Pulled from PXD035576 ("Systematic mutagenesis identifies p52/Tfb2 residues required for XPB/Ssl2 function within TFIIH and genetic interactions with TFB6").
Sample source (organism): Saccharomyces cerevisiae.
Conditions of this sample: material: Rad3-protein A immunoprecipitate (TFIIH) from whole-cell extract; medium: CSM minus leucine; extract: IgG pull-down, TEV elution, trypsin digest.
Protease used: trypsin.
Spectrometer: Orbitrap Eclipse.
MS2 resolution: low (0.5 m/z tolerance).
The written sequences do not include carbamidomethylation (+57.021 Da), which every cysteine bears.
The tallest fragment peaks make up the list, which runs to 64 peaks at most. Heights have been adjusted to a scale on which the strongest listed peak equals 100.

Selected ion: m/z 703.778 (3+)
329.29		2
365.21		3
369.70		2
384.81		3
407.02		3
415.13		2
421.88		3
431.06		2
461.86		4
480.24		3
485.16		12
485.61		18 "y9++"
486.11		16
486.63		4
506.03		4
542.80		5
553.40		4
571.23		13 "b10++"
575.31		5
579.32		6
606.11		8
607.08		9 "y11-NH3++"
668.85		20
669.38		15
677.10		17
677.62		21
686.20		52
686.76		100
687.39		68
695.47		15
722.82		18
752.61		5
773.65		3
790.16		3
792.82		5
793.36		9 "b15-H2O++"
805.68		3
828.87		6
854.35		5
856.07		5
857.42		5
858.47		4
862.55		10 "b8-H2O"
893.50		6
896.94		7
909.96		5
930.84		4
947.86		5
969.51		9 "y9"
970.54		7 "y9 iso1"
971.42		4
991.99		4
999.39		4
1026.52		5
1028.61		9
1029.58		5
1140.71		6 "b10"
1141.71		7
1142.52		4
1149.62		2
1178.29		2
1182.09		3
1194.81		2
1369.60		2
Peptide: IINIILSLFLPPVAVFLAR [tentative, 60%]
Neutral mass: 2108.312 Da